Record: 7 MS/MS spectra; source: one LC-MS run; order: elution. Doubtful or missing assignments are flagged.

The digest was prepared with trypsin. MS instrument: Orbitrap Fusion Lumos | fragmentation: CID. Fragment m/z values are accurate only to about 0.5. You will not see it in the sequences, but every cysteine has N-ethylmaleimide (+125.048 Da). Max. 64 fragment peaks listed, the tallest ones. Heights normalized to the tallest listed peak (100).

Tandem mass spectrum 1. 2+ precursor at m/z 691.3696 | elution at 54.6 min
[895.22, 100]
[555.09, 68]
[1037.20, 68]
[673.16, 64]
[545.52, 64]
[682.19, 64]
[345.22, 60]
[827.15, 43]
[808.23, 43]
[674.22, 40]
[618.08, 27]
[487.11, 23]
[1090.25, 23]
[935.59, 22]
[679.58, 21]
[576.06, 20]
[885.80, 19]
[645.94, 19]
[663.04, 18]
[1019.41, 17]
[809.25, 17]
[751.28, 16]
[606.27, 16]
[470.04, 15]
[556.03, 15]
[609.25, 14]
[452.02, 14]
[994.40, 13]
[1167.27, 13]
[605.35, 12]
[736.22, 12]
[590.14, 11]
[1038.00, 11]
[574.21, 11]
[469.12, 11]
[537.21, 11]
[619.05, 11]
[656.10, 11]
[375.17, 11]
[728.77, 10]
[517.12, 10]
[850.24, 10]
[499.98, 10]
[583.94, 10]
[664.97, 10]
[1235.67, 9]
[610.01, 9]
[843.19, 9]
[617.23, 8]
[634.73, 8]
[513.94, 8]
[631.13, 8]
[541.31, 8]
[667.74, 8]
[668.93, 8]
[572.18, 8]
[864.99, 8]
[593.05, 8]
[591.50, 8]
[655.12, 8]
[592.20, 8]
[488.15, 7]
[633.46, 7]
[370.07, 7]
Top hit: N[+0.9840]GSQVSGPVPLPTK 98%
Peaks accounted for:
| m/z | ion |
|---|---|
| 895.22 | y9 |
| 555.09 | y5 |
| 1037.20 | b11 |
| 682.19 | prec-H2O++ |
| 345.22 | y3 |
| 827.15 | b9 |
| 808.23 | y8 |
| 487.11 | b5 |
| 1019.41 | b11-H2O |
| 751.28 | y7 |
| 470.04 | b5-NH3 |
| 994.40 | y10 |
| 605.35 | y12++ |
| 1038.00 | b11 isotope |
| 574.21 | b6 |
| 469.12 | b5-H2O |
| 537.21 | y5-H2O |
| 631.13 | b7 |
| 488.15 | b5 isotope |
| 633.46 | y13++ |
| 370.07 | b4-H2O |

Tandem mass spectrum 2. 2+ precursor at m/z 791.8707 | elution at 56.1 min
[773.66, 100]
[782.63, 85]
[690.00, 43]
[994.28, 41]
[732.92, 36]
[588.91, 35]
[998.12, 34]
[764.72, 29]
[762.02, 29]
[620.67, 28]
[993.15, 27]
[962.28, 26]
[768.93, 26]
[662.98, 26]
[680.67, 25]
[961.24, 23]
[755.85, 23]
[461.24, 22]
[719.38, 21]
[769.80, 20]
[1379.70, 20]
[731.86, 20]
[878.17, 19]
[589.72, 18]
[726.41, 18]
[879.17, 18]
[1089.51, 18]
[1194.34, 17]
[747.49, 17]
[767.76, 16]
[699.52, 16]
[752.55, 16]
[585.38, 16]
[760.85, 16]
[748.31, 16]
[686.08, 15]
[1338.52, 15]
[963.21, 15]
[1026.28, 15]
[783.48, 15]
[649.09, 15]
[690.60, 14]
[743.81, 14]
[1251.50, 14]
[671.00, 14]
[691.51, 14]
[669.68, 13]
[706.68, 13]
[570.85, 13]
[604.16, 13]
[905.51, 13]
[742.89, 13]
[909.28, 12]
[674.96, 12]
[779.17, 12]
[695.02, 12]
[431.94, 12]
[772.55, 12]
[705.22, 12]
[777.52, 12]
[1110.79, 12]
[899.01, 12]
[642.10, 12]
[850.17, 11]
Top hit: SGIMSIDNGQFEAGR via the M+1 peak 95%
Peaks accounted for:
| m/z | ion |
|---|---|
| 782.63 | prec-H2O++ |
| 588.91 | b6 |
| 993.15 | y9 |
| 719.38 | y13++ |
| 878.17 | y8 |
| 589.72 | b6 isotope |
| 686.08 | b7-H2O |
| 431.94 | y4 |

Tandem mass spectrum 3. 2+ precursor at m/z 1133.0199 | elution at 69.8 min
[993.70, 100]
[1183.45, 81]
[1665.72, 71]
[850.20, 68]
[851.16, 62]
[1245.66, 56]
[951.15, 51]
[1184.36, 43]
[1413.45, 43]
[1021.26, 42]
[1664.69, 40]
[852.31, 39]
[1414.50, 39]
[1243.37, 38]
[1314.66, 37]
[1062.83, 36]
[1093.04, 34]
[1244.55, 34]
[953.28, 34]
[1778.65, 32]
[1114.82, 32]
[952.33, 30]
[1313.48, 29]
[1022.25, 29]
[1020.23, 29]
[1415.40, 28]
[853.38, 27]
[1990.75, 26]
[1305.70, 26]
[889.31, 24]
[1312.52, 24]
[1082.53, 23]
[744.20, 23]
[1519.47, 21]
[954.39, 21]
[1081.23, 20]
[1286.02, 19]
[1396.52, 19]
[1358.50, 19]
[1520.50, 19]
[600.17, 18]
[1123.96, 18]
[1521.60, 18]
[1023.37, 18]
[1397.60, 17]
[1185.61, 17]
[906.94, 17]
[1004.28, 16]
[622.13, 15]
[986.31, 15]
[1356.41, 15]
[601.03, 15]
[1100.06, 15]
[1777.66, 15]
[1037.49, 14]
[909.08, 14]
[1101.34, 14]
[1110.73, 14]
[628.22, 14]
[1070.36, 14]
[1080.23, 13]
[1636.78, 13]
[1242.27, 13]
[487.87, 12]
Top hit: YDHALGSYLYQ[+0.9840]TPMSMEQK via the M+2 peak 65%
Peaks accounted for:
| m/z | ion |
|---|---|
| 1183.45 | b10 |
| 850.20 | y7 |
| 951.15 | y8 |
| 1184.36 | b10 isotope |
| 1413.45 | b12 |
| 1414.50 | b12 isotope |
| 1243.37 | y10 |
| 1244.55 | y10 isotope |
| 952.33 | y8 isotope |
| 1020.23 | b9 |
| 889.31 | b8-H2O |
| 1312.52 | b11 |
| 744.20 | b7 |
| 1519.47 | y12 |
| 1396.52 | b12-NH3 |
| 1520.50 | y12 isotope |
| 600.17 | b5 |
| 1397.60 | b12-NH3 isotope |
| 622.13 | y5 |
| 1356.41 | y11 |
| 1080.23 | y9 |

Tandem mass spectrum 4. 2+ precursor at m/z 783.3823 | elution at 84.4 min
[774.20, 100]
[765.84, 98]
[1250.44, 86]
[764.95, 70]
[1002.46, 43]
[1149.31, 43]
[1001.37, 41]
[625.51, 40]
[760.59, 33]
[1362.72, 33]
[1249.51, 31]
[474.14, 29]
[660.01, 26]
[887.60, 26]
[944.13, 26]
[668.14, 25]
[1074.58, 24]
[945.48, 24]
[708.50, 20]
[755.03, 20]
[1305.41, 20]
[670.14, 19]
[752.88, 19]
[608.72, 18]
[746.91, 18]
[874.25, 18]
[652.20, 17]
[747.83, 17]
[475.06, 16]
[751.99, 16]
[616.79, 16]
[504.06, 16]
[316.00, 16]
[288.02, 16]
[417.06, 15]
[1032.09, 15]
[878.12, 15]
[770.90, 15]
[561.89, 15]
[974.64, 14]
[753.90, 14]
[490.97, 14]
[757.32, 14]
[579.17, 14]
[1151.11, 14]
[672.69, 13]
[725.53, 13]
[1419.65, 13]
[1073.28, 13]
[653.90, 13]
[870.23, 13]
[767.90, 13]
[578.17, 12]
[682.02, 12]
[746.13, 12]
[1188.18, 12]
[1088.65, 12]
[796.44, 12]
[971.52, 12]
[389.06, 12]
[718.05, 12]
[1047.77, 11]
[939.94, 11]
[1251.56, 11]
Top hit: WETFGGINWNVNK via the M+1 peak 99%
Peaks accounted for:
| m/z | ion |
|---|---|
| 1001.37 | y9 |
| 625.51 | y11++ |
| 1249.51 | y11 |
| 474.14 | y4 |
| 660.01 | y5 or b6-H2O |
| 944.13 | y8 |
| 316.00 | b2 |
| 288.02 | a2 |
| 417.06 | b3 |
| 757.32 | y6-NH3 |
| 1073.28 | b9-H2O |
| 870.23 | y7-NH3 |
| 389.06 | a3 |

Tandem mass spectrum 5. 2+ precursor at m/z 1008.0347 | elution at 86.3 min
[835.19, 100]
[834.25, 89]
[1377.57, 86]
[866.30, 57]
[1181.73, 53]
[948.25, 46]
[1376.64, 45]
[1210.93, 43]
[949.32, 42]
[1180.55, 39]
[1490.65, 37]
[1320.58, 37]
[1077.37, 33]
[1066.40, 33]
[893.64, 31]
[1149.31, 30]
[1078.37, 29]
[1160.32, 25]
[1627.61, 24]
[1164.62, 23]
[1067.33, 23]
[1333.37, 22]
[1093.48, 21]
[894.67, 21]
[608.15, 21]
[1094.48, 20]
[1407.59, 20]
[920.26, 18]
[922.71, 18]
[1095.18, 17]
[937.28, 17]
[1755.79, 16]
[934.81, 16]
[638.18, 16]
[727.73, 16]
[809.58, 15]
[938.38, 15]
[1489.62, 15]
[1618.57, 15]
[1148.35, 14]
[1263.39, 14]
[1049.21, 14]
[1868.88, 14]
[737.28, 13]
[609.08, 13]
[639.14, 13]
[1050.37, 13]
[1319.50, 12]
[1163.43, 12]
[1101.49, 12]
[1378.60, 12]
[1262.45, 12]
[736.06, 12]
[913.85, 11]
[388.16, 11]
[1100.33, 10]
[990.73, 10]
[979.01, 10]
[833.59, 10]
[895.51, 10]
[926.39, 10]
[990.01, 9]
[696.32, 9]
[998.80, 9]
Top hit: GIILQLGGN[+0.9840]AENPEGYQLK 70%; GIILQ[+0.9840]LGGNAENPEGYQLK 15%
Peaks accounted for (top candidate):
| m/z | ion |
|---|---|
| 834.25 | y7 |
| 1377.57 | y13 |
| 866.30 | y16++ |
| 948.25 | y8 |
| 1490.65 | y14 |
| 1320.58 | y12 |
| 1077.37 | y9 |
| 1627.61 | b16 |
| 608.15 | y5 |
| 1407.59 | b14 |
| 920.26 | b10-H2O |
| 1755.79 | b17 |
| 638.18 | b6 |
| 1618.57 | y15 |
| 1148.35 | y10 |
| 1263.39 | y11 |
| 1868.88 | b18 |
| 737.28 | y6 |
| 1163.43 | b12-H2O |
| 1378.60 | y13 isotope |
| 388.16 | y3 |
| 998.80 | prec-H2O++ |

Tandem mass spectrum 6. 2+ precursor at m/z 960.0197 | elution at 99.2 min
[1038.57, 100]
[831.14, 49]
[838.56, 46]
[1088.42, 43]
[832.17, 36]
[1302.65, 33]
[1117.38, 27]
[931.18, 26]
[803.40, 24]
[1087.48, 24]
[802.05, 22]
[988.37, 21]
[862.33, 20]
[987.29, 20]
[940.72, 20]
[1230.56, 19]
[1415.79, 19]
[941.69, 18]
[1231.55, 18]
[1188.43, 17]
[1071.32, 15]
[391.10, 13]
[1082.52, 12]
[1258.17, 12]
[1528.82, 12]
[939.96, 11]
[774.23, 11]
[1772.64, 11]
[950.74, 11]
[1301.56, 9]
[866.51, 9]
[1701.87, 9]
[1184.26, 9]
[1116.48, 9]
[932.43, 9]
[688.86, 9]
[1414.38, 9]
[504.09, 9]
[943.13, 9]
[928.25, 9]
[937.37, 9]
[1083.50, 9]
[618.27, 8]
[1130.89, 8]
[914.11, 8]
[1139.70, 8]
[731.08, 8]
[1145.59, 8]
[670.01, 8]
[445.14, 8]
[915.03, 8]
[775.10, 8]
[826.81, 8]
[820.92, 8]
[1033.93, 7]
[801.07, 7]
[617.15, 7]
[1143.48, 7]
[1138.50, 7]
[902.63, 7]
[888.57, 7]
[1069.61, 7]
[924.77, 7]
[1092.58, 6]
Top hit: NYIIINAEGVGDTINLAK via the M+1 peak 85%; NYIIIN[+0.9840]AEGVGDTINLAK 5%
A deamidated peptide is hard to tell from a heavier isotope of the unmodified one.
Peaks accounted for (top candidate):
| m/z | ion |
|---|---|
| 831.14 | y8 |
| 931.18 | b8 |
| 1087.48 | b10 |
| 802.05 | b7 |
| 988.37 | b9 |
| 987.29 | y10 |
| 391.10 | b3 |
| 774.23 | y7 |
| 1301.56 | y13 |
| 1116.48 | y11 |
| 1414.38 | y14 |
| 504.09 | b4 |
| 914.11 | b8-NH3 |
| 731.08 | b6 |
| 445.14 | y4 |
| 820.92 | y16++ |
| 617.15 | b5 |
| 902.63 | y17++ |

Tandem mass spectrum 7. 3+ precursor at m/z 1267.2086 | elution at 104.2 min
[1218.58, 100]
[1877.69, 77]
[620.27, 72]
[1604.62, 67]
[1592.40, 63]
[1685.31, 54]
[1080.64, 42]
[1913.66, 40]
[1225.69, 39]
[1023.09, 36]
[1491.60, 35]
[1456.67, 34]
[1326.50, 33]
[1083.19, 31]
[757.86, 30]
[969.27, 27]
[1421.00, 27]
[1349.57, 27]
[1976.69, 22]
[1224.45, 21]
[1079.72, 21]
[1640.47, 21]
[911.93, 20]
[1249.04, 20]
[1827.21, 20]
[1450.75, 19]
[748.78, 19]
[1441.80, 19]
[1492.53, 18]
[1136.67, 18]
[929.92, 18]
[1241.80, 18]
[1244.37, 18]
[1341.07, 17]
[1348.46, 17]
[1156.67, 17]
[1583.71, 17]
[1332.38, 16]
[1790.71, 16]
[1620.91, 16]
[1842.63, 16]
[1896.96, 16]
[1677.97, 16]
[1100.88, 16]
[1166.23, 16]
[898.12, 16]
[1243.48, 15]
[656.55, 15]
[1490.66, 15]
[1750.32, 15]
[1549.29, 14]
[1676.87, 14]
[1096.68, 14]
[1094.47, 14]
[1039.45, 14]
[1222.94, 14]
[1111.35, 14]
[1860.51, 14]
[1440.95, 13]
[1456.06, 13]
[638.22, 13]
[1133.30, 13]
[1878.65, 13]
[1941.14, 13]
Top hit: GGWEWSNADVM[+15.9949]NYIN[+0.9840]WETNPSSSSGNHCGTLSR via the M+1 peak 70%; GGWEWSNADVM[+15.9949]N[+0.9840]YINWETNPSSSSGNHCGTLSR via the M+1 peak 10%; GGWEWSNADVM[+15.9949]NYINWETN[+0.9840]PSSSSGNHCGTLSR via the M+1 peak 5%
Peaks accounted for (top candidate):
| m/z | ion |
|---|---|
| 1218.58 | y21++ |
| 620.27 | y17+++ |
| 1592.40 | y28++ |
| 1685.31 | y29++ |
| 1080.64 | y19++ |
| 1023.09 | y18++ |
| 1491.60 | y26++ |
| 757.86 | y14++ |
| 1349.57 | y23++ |
| 929.92 | y17++ |
| 1156.67 | y10 |
| 1842.63 | y31++ |
| 1243.48 | y11 |
| 1456.06 | y25++ |